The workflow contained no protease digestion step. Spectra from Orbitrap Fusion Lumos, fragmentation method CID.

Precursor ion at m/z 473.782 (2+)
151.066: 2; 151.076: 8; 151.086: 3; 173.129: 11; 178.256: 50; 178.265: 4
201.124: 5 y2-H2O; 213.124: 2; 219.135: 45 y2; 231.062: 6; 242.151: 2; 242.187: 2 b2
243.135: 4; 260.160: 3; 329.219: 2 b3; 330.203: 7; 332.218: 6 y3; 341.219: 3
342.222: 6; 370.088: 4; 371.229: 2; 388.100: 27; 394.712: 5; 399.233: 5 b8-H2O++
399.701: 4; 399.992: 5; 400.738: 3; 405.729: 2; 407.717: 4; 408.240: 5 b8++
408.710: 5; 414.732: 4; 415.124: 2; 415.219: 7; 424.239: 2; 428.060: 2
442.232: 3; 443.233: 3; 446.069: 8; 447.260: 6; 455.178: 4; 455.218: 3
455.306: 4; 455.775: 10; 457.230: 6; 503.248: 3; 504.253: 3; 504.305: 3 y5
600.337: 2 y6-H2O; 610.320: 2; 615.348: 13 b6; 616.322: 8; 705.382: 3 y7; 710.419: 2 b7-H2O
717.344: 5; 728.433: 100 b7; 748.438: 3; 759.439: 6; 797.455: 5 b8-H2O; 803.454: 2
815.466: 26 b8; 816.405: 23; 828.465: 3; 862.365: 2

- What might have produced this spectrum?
  KISNTAISI [confident, 99%]

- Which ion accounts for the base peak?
  m/z 728.433 is assigned as b7, that is, the first 7 residues (KISNTAI), charge 1+.